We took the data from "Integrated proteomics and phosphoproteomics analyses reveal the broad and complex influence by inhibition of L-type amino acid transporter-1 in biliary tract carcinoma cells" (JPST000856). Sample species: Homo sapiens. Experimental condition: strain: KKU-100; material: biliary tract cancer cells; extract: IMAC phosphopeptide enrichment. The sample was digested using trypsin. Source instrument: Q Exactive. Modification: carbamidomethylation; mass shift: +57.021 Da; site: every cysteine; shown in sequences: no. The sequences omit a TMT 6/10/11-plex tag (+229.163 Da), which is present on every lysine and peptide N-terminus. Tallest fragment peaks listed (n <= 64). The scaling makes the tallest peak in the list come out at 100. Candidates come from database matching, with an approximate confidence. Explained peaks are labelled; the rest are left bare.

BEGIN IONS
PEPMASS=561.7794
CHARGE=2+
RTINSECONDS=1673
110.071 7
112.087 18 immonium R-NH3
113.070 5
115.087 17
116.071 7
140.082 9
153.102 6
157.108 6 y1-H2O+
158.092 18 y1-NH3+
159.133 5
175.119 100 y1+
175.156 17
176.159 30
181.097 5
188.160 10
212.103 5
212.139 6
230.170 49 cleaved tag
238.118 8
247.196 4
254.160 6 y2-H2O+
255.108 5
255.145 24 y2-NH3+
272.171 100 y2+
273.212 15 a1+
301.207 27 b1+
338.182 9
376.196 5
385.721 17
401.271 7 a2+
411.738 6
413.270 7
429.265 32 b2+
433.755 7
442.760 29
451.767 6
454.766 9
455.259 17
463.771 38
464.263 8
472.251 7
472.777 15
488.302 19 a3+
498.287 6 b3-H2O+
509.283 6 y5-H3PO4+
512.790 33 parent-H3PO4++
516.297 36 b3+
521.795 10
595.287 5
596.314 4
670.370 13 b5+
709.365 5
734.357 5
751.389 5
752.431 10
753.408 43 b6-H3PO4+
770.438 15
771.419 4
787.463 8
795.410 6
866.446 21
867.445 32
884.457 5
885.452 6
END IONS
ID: AQSPGT(ph)PR
Chance of being right: 99%
Lower-ranked matches: nothing close
PTMs: phosphorylation on T6; Formula: C41[13C]4H77N13[15N]O17P; Calculated mass: 1121.5433 Da; Mass error: +0.8 ppm; Bonds covered: 6 of 7; Protein: KN motif and ankyrin repeat domain-containing protein 1 (KANK1, Q14678); Position in protein: 1329-1336; Species: Homo sapiens